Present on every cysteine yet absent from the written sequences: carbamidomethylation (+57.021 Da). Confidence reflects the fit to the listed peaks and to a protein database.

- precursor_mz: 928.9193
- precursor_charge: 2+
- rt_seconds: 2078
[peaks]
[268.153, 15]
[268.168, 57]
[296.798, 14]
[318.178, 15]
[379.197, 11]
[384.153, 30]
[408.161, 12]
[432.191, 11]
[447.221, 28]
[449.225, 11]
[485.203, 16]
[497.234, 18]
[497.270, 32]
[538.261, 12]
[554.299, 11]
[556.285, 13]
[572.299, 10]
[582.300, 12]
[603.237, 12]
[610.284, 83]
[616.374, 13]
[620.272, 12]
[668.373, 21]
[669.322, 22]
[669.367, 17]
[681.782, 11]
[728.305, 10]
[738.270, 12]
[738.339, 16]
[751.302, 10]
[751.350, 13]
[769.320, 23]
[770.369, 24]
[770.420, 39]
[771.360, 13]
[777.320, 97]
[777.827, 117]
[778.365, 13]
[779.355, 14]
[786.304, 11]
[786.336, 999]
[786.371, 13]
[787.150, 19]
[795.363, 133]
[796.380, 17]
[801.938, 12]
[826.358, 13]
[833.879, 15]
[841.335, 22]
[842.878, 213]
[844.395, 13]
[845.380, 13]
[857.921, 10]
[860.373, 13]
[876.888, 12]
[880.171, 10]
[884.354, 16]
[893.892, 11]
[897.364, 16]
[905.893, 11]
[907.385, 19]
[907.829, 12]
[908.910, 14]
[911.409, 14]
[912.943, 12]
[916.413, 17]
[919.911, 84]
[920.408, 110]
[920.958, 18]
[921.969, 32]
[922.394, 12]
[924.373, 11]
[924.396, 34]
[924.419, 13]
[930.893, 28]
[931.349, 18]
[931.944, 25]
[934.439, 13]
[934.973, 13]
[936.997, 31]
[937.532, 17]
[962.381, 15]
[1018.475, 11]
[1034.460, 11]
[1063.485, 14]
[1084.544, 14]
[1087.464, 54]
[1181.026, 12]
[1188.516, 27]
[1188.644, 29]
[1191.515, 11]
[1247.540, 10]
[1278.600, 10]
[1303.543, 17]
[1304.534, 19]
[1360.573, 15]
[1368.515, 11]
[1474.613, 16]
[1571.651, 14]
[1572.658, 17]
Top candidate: ATLPNGDTYEGQYENGK
Estimated confidence: very strong
Next best: nothing close
Mods: none | Molecular formula: C79H117N21O31 | Theoretical neutral mass: 1855.8224 Da | Mass error: +0.9 ppm | Matched intensity: 69% | Bond coverage: 13 of 16 | Neutral mass: 1855.824 Da | Residues the ladder does not order: A1-T2, N15-K17
Annotated peaks:
786.34 → y14²⁺
842.88 → y15²⁺
795.36 → y7
777.83 → y14-NH3²⁺
920.41 → p-NH3²⁺
777.32 → y14-H2O²⁺
919.91 → p-H2O²⁺
610.28 → y5
268.17 → b3-H2O
1087.46 → y9
924.40 → y8
497.27 → b5
384.15 → internal PNGD
447.22 → y4
1188.52 → y10
770.37 → b8
669.32 → b7
907.39 → y8-NH3
1572.66 → y14+i
916.41 → b9-NH3
1303.54 → y11
485.20 → internal PNGDT
738.34 → y6
1474.61 → y13
318.18 → y3
833.88 → y15-H2O²⁺
1360.57 → y12
1571.65 → y14
554.30 → b6
1247.54 → b12

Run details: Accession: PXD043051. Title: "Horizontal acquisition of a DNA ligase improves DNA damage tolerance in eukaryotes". Sample organism: Adineta vaga. Conditions of this sample: material: whole animal soluble protein extract. The protease here was trypsin. Data acquired on timsTOF Pro.